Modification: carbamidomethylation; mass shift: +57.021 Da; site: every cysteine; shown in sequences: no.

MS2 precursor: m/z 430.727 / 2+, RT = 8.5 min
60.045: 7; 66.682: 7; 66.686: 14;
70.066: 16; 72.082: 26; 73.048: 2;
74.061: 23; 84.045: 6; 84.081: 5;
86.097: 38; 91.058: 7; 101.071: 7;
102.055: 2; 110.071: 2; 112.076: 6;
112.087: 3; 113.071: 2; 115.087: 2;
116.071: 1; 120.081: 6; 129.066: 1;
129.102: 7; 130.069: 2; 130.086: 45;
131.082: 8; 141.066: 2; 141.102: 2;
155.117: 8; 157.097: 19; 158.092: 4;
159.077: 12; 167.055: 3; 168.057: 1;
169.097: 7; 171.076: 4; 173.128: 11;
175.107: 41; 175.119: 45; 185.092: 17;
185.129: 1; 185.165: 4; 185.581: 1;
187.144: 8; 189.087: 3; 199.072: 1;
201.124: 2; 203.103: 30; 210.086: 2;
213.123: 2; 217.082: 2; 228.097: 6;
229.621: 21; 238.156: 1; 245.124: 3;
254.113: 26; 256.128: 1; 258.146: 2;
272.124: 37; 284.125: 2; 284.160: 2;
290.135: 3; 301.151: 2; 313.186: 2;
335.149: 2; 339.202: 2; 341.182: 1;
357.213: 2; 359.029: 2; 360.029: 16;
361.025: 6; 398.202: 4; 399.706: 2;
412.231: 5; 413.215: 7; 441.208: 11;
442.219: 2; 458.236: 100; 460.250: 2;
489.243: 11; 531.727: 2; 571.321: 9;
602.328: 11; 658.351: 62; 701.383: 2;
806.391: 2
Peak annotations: y1+ +R = 175.119; y4+ +PAD = 458.236; y4++ = 229.621; y5+ +I = 571.321; y6+ +S = 658.351; b2+ +TT = 203.103; b3+ +S = 290.135; y1-NH3+ = 158.092; y4-NH3+ = 441.208; b2-H2O+ = 185.092; b3-H2O+ = 272.124; a1+ = 74.061; a2+ = 175.107; int. PA-CO = 141.102; int. PA = 169.097; int. TS-H2O = 171.076; int. SI-CO = 173.128; int. TS = 189.087; int. SI = 201.124; int. PAD = 284.125; imm(S) = 60.045; imm(P) = 70.066; imm(L/I) = 86.097; imm(R-NH3) = 112.087
Proposed sequence: TTSIPADR
Chance of being right: 99%
Share of listed intensity explained: 59% | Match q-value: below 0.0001 | Protein: Peptidase, M13 (Neprilysin) family (MXAN_3160, Q1D7L0) | Location: 84-91 | Order not shown by the fragments: P5-D7

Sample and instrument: Derived from Myxococcus xanthus DK 1622. The study asks how PilY1 and four minor pilins contribute to type IVa pilus extension in Myxococcus xanthus. Label-free proteomics was used on whole-cell extracts of cells grown on CTT agar and on pull-downs of tagged PilY1.3 or PilW3 against tagged GFP controls, to find interaction partners within the pilus machine. The sample: strain: DK1622 derivative. Digestion was done with trypsin. For these measurements the instrument was Q Exactive.